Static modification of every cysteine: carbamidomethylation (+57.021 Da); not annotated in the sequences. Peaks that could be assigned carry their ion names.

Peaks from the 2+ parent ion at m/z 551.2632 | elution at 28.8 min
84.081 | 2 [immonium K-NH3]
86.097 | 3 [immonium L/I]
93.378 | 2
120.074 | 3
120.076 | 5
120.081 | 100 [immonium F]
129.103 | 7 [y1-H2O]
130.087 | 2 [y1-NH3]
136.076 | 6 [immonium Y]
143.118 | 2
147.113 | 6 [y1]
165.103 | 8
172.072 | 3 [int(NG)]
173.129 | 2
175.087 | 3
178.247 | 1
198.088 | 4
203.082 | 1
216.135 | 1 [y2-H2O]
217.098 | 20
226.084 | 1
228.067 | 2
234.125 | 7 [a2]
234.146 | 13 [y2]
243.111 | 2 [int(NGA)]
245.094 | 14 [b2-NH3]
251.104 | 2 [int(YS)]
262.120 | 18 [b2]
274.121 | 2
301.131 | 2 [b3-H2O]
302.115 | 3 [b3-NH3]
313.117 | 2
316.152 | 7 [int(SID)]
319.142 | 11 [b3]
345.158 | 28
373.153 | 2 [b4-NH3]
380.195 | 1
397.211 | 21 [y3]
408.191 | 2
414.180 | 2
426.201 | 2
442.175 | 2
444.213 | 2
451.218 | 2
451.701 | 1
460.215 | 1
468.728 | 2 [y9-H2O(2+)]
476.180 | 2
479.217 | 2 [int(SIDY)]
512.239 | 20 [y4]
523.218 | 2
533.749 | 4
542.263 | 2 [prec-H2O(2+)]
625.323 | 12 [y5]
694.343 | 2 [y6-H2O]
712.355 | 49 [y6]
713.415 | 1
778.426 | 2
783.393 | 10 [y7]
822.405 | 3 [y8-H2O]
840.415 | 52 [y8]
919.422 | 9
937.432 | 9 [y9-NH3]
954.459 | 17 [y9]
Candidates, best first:
1. FNGASIDYSK [99%]
Formula: C49H72N12O17; Precursor mass error: -1.8 ppm; Share of listed intensity explained: 77%; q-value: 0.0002

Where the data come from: Biological source: Prevotella intermedia ATCC 25611 = DSM 20706. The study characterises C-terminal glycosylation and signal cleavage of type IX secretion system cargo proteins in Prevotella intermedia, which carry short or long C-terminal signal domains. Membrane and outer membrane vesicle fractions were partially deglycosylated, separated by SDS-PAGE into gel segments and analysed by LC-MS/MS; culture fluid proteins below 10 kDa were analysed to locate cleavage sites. The proteins were cleaved with trypsin. Fragmentation: HCD; instrument: Orbitrap Fusion Lumos.